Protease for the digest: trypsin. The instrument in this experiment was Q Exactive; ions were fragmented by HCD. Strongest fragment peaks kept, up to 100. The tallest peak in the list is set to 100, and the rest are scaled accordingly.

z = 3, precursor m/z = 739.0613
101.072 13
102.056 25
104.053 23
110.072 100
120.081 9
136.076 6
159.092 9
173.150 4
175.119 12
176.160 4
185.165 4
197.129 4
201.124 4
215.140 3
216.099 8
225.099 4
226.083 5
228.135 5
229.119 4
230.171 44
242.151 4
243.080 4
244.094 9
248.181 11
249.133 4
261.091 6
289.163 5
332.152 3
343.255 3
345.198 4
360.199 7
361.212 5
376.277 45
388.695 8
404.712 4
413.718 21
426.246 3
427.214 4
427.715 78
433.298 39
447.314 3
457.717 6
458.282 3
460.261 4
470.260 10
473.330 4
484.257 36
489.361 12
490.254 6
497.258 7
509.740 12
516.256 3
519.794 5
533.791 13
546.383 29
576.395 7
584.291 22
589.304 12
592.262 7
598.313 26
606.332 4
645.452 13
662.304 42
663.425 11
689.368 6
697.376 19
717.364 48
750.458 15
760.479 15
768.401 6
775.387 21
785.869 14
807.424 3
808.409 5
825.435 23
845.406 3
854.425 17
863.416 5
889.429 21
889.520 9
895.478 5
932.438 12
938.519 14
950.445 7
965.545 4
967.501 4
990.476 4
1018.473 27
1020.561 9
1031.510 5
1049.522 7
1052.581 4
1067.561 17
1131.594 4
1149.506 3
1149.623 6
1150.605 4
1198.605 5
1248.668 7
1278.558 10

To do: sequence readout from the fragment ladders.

A neutral mass of 2214.162 Da follows from the precursor at m/z 739.0613 with charge 3+.

y ladder from the C-terminus, baseline water + proton = 19.018:
y1 376.277: +357.259 = K(+229.16)
y2 433.298: +57.021 = G
y3 546.383: +113.085 = L/I
y4 645.452: +99.069 = V
y5 760.479: +115.027 = D
y6 889.520: +129.041 = E
y7 1020.561: +131.041 = M
y9 1248.668: +228.107 = a gap that fits D + L/I, or E + V, or M + P (order open)
The whole peptide (MH+) lies 966.50 above the last y ion, matching a gap, left open

b ladder as read from the N-terminus, with a proton (1.007) as the base:
b2 460.261: +459.254 = a gap that fits E + T, or M + V, after taking off the terminal +229.16 (order open)
b3 589.304: +129.043 = E
b4 717.364: +128.060 = Q
b5 854.425: +137.061 = H
b6 967.501: +113.076 = L/I

These steps get as far as {459.254}EQHL{228.107}MEDVLGK(+229.16), leaving the gaps open. Each L may be isoleucine.

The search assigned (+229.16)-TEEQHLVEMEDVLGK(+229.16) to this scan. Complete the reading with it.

459.254 = (+229.16)-TE (calculated 459.253)
228.107 = VE (calculated 228.111)
Its calculated mass is 2214.161 Da, and the precursor gives 2214.162.

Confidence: very strong, 99%
Peak identities: 101.07 (Q immonium), 102.06 (E immonium), 104.05 (M immonium), 110.07 (H immonium), 201.12 (int(VE-CO)), 229.12 (int(VE)), 230.17 (intact tag), 243.08 (int(EM-H2O)), 261.09 (int(EM)), 376.28 (y1), 427.72 (b5(2+)), 433.30 (y2), 460.26 (b2), 484.26 (b6(2+)), 533.79 (b7(2+)), 546.38 (y3), 589.30 (b3), 598.31 (b8(2+)), 645.45 (y4), 689.37 (a4), 717.36 (b4), 760.48 (y5), 785.87 (b11(2+)), 854.43 (b5), 889.52 (y6), 967.50 (b6), 1020.56 (y7), 1131.59 (y8-H2O), 1248.67 (y9)
Another precursor seems to contribute: (+229.16)-MEGDLNEMEIQLSHANR, 3+, precursor 739.36. Ions: 175.12 (y1), 289.16 (y2), 360.20 (y3), 490.25 (b2), 497.26 (y4), 584.29 (y5), 662.30 (b4), 697.38 (y6), 775.39 (b5), 825.44 (y7), 889.43 (b6), 938.52 (y8), 1018.47 (b7), 1067.56 (y9), 1198.61 (y10), 1278.56 (b9)